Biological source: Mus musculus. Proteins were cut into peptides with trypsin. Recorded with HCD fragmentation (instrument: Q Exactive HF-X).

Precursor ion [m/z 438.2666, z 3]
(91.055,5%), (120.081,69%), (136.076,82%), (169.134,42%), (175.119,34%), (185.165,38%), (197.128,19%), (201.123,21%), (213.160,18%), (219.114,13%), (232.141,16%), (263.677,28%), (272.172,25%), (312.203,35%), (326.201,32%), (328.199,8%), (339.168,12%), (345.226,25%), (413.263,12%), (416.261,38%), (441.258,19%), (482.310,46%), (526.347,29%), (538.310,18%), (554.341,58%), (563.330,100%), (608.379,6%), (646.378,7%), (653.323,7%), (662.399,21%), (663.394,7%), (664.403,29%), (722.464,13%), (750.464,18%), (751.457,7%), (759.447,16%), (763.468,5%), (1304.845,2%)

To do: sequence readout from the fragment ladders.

The precursor, m/z 438.2666 with charge state 3+, has neutral mass 1311.778 Da.

From the C-terminus, the y series, with water plus one proton (19.018) as its origin:
y1 175.119: +156.101 = R
y2 232.141: +57.022 = G
y3 345.226: +113.085 = L/I
y4 416.261: +71.035 = A
y5 563.330: +147.069 = F
y6 662.399: +99.069 = V
y7 759.447: +97.048 = P
Whole peptide (MH+) minus the last y ion: 553.34 = an unresolved gap

b ladder as read from the N-terminus, with a proton (1.007) as the base:
b 441.258: +440.251 = an unresolved gap
b 554.341: +113.083 = L/I
b 750.464: +196.123 = a gap that could be P + V

These steps get as far as <gap 440.251>LPVFALGR, leaving the gaps open. Read L as L or I.

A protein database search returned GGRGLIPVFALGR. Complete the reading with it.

440.251 Da is GGRGL, whose residues add up to 440.250.
Total: 1311.778 Da calculated, 1311.778 Da from the precursor.

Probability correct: 99%
Explained peaks: immonium F at 120.081, internal-PV-CO at 169.134, y1 at 175.119, internal-PV at 197.128, internal-FA at 219.114, y2 at 232.141, b7 2+ at 326.201, y3-NH3 at 328.199, y3 at 345.226, a5 at 413.263, y4 at 416.261, b5 at 441.258, a6 at 526.347, b6 at 554.341, y5 at 563.330, y6 at 662.399, a8 at 722.464, b8 at 750.464, y7 at 759.447